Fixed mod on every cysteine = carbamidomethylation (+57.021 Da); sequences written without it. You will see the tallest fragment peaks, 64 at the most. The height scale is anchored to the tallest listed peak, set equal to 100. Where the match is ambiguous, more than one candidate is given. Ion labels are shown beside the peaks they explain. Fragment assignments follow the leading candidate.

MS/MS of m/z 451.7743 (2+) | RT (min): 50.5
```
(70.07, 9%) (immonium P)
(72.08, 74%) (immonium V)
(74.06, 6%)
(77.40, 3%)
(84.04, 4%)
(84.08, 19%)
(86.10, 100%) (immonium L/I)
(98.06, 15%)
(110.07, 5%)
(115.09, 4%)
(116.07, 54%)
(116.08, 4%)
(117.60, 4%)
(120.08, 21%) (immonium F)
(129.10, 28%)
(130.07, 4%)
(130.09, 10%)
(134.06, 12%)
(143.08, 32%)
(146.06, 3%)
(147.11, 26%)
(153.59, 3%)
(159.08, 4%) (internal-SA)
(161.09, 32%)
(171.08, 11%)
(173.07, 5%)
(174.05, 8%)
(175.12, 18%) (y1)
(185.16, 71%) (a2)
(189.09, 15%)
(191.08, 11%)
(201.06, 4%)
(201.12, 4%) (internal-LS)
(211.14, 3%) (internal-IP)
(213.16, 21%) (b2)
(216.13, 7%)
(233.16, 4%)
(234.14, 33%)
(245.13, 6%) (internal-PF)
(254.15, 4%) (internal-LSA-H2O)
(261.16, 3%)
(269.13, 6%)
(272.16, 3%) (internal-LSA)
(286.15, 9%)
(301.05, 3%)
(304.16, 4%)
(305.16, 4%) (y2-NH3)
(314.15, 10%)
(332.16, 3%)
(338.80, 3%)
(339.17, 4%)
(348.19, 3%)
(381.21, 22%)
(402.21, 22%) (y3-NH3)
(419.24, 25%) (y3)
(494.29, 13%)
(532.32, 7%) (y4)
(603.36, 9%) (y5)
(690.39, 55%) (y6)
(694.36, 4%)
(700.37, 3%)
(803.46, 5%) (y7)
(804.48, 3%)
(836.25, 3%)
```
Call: VLSAIPFR
Match probability: 99%
Close rivals: nothing close
Calculated monoisotopic mass: 901.5385 Da; Mass error: -5.0 ppm; Share of listed intensity explained: 50%; Bond coverage: 6 of 7; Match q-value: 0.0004; Protein: PIN domain-containing protein (NITMOv2_4423, A0A0K2GIK8); Residues: 67-74; Neutral mass: 901.534 Da; Residues whose order the peaks leave open: P6-F7

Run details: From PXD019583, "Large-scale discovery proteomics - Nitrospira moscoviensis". Species sampled: Nitrospira moscoviensis. Recorded for this sample: run type: fraction series; strain: M-1; genome: NZ_CP011801.1; material: cells; medium: NOB mineral salts medium with nitrite; setting: membrane bioreactor, steady state; extract: soluble protein fraction, high pH reversed-phase fractionated; fraction: high pH fraction 7. The protease used was trypsin. Instrument = Q Exactive.